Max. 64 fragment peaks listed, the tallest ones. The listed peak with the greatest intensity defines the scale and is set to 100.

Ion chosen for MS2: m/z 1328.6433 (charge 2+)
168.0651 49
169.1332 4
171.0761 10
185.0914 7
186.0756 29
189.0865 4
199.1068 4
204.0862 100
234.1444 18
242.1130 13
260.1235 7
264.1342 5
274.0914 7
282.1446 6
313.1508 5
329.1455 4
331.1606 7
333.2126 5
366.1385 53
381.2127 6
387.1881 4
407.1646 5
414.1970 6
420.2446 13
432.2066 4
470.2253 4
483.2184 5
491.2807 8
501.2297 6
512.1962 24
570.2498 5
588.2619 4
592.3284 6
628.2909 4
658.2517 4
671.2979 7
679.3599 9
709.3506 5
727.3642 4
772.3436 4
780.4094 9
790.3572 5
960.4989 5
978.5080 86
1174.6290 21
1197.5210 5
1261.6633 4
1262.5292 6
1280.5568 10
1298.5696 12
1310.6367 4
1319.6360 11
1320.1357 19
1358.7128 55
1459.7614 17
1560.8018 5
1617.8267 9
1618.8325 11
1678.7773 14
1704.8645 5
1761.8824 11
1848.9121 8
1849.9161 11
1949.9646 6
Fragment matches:
m/z 978.5080: y10
m/z 1358.7128: y14
m/z 1174.6290: y12
m/z 1320.1357: parent-NH3++
m/z 234.1444: y2
m/z 1459.7614: y15
m/z 1678.7773: b19
m/z 420.2446: y4
m/z 242.1130: b3-H2O
m/z 1298.5696: b15
m/z 1761.8824: y19
m/z 1849.9161: y20 isotope
m/z 1618.8325: y17 isotope
m/z 1319.6360: parent-H2O++
m/z 1280.5568: b15-H2O
m/z 171.0761: b2-H2O
m/z 1617.8267: y17
m/z 679.3599: y7
m/z 780.4094: y8
m/z 1848.9121: y20
m/z 491.2807: y5
m/z 260.1235: b3
m/z 185.0914: internal PS
m/z 331.1606: b4
m/z 1949.9646: y21
m/z 381.2127: internal PSPV
m/z 282.1446: internal PSP
m/z 414.1970: b5-H2O
m/z 501.2297: b6-H2O
m/z 592.3284: y6
m/z 1704.8645: y18
m/z 790.3572: b9-H2O
m/z 313.1508: b4-H2O
m/z 1197.5210: b14
m/z 960.4989: y10-H2O
m/z 1560.8018: y16
m/z 333.2126: y3
m/z 264.1342: internal PSP-H2O
m/z 588.2619: b7-H2O
m/z 189.0865: b2
m/z 387.1881: internal TTPS
m/z 1261.6633: y13
m/z 432.2066: b5
m/z 199.1068: internal TP
Call: TSAATSSTTSGSGTTPSPVPTTSTASVSK
Probability correct: 0.99
Mods: none
Matched intensity: 60%
Backbone bonds with an ion: 22 of 28
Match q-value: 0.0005
Residues whose order the peaks leave open: T1-S2, S6-T8, P18-V19, P20-T21, S28-K29

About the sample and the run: Digestion: trypsin. Fragmentation: HCD.